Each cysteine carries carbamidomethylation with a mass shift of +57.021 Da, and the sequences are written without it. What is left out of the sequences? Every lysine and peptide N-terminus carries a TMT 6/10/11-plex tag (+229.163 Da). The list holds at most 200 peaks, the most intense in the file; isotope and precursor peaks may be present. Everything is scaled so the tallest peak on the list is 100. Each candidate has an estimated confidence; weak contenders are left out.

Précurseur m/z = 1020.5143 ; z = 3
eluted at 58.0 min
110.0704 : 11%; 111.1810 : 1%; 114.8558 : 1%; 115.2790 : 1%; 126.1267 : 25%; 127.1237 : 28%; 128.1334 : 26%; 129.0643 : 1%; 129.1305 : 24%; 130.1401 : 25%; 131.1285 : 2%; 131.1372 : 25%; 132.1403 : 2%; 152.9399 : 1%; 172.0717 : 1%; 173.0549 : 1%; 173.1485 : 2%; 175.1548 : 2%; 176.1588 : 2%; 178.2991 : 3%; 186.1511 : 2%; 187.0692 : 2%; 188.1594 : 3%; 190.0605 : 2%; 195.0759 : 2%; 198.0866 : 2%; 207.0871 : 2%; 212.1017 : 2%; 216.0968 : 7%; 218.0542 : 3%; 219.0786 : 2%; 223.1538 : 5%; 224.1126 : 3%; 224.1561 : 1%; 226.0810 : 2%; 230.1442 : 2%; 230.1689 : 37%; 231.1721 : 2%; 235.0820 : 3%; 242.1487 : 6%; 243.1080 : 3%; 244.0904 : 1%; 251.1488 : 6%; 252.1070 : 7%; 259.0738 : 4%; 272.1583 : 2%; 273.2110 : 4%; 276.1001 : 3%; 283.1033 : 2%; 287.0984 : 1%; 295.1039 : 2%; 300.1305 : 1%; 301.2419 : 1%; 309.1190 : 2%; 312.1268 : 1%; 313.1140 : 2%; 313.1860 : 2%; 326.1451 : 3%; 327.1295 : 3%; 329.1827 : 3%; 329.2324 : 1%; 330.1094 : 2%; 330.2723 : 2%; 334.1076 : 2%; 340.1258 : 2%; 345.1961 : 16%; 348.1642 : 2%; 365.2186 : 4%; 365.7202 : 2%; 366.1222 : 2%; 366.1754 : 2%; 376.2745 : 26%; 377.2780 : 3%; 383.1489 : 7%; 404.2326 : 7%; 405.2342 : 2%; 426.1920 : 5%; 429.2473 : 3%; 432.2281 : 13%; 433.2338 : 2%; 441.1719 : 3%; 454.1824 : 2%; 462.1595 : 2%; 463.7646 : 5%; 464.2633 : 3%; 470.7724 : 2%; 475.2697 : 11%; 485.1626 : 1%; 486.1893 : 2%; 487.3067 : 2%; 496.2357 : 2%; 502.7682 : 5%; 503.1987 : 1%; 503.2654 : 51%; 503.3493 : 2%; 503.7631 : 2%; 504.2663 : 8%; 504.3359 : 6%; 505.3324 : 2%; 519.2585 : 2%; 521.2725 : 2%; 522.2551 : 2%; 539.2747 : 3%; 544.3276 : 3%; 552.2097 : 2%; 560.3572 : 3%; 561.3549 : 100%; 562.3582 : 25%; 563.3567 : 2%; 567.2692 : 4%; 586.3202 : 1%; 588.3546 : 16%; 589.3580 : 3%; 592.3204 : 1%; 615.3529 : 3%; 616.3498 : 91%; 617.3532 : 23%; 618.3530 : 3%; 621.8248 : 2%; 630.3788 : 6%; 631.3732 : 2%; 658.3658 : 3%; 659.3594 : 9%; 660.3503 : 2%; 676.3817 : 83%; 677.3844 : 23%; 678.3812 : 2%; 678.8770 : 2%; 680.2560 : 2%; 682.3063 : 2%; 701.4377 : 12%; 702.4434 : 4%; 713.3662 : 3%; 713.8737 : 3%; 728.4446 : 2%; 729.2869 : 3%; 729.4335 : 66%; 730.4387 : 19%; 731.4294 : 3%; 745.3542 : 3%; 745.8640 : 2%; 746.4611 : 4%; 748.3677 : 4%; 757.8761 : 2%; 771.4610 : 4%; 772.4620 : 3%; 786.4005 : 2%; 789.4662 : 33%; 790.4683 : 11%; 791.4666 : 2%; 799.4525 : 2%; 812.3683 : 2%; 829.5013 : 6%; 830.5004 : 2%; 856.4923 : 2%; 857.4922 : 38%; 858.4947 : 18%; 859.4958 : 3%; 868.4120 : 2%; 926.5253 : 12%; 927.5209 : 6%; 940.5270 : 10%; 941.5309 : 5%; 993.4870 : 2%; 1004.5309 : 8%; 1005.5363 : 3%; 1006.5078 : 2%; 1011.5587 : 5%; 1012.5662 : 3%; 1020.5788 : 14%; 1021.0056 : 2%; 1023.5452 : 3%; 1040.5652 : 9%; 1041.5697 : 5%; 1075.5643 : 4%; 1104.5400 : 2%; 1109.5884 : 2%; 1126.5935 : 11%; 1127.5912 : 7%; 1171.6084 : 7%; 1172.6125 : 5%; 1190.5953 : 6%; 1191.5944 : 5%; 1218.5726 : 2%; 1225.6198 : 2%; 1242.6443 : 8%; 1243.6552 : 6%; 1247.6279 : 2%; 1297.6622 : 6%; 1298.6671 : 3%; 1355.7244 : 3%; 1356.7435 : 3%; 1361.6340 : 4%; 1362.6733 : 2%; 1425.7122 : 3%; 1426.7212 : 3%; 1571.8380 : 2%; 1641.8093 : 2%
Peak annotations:
376.2745  y1
504.3359  y2
561.3549  y3
676.3817  y4
789.4662  y5
926.5253  y6
463.7646  y6 2+
1040.5652  y7
1171.6084  y8
1242.6443  y9
621.8248  y9 2+
1355.7244  y10
345.1961  b1
432.2281  b2
503.2654  b3
616.3498  b4
729.4335  b5
857.4922  b6
1004.5309  b7
1075.5643  b8
1190.5953  b9
487.3067  y2-NH3
544.3276  y3-NH3
659.3594  y4-NH3
1023.5452  y7-NH3
1225.6198  y9-NH3
940.5270  b7-CH4SO
1011.5587  b8-CH4SO
1126.5935  b9-CH4SO
1297.6622  b11-CH4SO
1425.7122  b12-CH4SO
404.2326  a2
475.2697  a3
588.3546  a4
701.4377  a5
829.5013  a6
172.0717  internal GN
173.0549  internal DG
187.0692  internal AD
198.0866  internal QS-H2O
216.0968  internal QS
219.0786  internal M[Oxidation]A
223.1538  internal HL-CO
224.1126  internal NH-CO
242.1487  internal IQ
243.1080  internal NQ
244.0904  internal ADG
251.1488  internal HL
252.1070  internal NH
272.1583  internal SAL
276.1001  internal QM[Oxidation]
287.0984  internal DGN
300.1305  internal GNQ
313.1860  internal QLA
329.1827  internal SQL
334.1076  internal M[Oxidation]AD
366.1754  internal HLN[Deamidated]
383.1489  internal MNH
454.1824  internal AMNH
496.2357  internal MNHL
110.0704  imm. H
230.1689  tag ion
126.1267  reporter
127.1237  reporter
128.1334  reporter
129.1305  reporter
130.1401  reporter
131.1372  reporter
132.1403  reporter isotope
224.1561  internal HL-CO isotope
231.1721  tag ion isotope
377.2780  y1 isotope
405.2342  a2 isotope
433.2338  b2 isotope
464.2633  y6 2+ isotope
504.2663  b3 isotope
562.3582  y3 isotope
563.3567  y3 2nd isotope
589.3580  a4 isotope
617.3532  b4 isotope
618.3530  b4 2nd isotope
677.3844  y4 isotope
702.4434  a5 isotope
730.4387  b5 isotope
790.4683  y5 isotope
791.4666  y5 2nd isotope
830.5004  a6 isotope
858.4947  b6 isotope
859.4958  b6 2nd isotope
927.5209  y6 isotope
941.5309  b7-CH4SO isotope
1005.5363  b7 isotope
1012.5662  b8-CH4SO isotope
1041.5697  y7 isotope
1127.5912  b9-CH4SO isotope
1172.6125  y8 isotope
1191.5944  b9 isotope
1243.6552  y9 isotope
1298.6671  b11-CH4SO isotope
1426.7212  b12-CH4SO isotope
Peptide call: DSALIQM[Oxidation]ADGNQSQLAMNHLN[Deamidated]GQK
Estimated probability: 0.99
Mods: oxidation on M7 and deamidation on N21 | Monoisotopic mass: 3058.5218 Da | Precursor error: -0.2 ppm | Cleavages seen: 19 of 23 | Stretches of unproven order: G10-Q14

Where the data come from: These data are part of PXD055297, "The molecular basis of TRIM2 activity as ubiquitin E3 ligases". Species in the dataset: Homo sapiens and Mus musculus. Experimental condition: method: TMT isobaric labelling, high pH reversed-phase fractionation, nanoLC-MS/MS DDA; fraction: fraction 11. Proteolytic enzyme: trypsin. Fragmentation was done with HCD.